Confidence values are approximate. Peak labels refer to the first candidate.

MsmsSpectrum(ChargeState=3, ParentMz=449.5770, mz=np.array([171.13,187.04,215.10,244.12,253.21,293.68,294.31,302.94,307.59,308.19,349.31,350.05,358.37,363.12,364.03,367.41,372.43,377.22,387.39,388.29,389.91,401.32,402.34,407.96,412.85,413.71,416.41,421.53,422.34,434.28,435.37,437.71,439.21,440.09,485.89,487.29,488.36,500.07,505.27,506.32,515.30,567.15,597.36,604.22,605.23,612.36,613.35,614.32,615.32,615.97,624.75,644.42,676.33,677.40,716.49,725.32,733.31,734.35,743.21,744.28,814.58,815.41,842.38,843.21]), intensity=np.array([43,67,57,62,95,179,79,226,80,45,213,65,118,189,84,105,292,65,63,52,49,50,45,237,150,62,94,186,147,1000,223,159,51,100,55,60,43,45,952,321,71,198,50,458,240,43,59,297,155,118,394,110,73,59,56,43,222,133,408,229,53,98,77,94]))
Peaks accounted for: y3 +TEK = 377.22; y4 +G = 434.28; y5 +A = 505.27; y5²⁺ = 253.21; y6 +V = 604.22; y6²⁺ = 302.94; y7 +E = 733.31; y7²⁺ = 367.41; y11²⁺ = 567.15; y12²⁺ +D = 624.75; b2 +VD = 215.10; b6 = 614.32; b6²⁺ = 307.59; b7 +E = 743.21; b8 +V = 842.38; b10²⁺ +AG = 485.89; y5-H2O = 487.29; b7-H2O = 725.32; b7-H2O²⁺ = 363.12; b8-H2O²⁺ = 412.85; a2 = 187.04; y4+i = 435.37; y5+i = 506.32; y6+i = 605.23; b6+i = 615.32; y7+i = 734.35; b7+i = 744.28
Peptide: VDKGTIEVAGTEK [almost certain, 99%]
Modifications: none | Mass error: +0.2 ppm | Explained intensity: 65% | Cleavages seen: 7 of 12 | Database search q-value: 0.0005 | Measured neutral mass: 1345.709 Da | Residues whose order the peaks leave open: K3-I6, T11-K13

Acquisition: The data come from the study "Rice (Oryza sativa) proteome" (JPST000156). The origin of the sample is Oryza sativa. Sample conditions: material: undifferentiated cultured cells; extract: tryptic digest; fraction: SCX fraction 2. Enzyme used for proteolysis: trypsin. The experiment used LTQ Orbitrap as its mass spectrometer. Fragment tolerance: 0.5 m/z.